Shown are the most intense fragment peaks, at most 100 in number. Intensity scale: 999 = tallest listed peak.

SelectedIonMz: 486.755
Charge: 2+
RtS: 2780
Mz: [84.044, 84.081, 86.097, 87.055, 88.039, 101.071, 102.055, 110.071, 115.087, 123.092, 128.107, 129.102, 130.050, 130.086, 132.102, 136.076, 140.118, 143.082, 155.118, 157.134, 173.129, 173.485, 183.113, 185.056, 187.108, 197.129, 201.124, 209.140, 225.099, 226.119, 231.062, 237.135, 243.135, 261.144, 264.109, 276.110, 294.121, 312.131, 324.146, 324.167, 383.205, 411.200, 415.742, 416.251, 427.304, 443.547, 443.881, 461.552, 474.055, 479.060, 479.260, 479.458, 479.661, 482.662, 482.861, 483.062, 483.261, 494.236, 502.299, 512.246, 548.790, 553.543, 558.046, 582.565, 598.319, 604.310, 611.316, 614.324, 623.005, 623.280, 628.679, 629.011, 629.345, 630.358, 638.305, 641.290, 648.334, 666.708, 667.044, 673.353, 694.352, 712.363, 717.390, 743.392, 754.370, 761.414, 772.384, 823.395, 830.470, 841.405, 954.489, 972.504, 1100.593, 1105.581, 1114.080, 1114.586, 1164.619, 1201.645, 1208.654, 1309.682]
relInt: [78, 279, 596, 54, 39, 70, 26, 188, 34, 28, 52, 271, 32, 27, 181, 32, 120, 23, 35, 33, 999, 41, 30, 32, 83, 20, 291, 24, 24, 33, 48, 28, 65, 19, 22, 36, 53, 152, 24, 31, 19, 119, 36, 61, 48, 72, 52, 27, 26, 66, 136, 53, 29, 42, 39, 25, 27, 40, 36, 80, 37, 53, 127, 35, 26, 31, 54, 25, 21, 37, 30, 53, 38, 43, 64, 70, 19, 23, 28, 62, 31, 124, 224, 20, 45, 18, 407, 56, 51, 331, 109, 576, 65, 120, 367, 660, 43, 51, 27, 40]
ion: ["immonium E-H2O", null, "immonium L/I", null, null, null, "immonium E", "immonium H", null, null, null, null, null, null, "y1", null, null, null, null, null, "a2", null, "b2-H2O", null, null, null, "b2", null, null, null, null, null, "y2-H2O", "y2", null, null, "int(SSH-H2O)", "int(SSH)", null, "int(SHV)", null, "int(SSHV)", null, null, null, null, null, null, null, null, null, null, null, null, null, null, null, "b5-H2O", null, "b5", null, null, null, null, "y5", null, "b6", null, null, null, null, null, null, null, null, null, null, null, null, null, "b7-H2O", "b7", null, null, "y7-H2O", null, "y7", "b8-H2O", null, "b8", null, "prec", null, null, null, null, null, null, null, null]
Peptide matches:
1) SLSSHVTEL: very strong
Modifications: none | Chemical formula: C41H69N11O16 | Calculated monoisotopic mass: 971.4924 Da | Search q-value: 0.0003 | Protein: Liprin-alpha-1 (PPFIA1, Q13136) | Residues: 275-283 | Organism: Homo sapiens | Neutral mass: 971.495 Da
Further peaks fit a co-eluting peptide: AAISQVDRL, charge 2, m/z 486.78; its peaks: b2 at 143.082 | y4 at 502.299 | y5 at 630.358 | y6 at 717.390 | y7 at 830.470

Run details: Source organism: Homo sapiens. Conditions of this sample: run type: fraction series; strain: SK-N-MC expressing HLA-A*02:01; material: cells; health: Ewing sarcoma; treatment: untreated; extract: HLA class I peptides (bb7.2 immunoprecipitation); fraction: 7. Digestion enzyme: none used. Instrument = Orbitrap Fusion.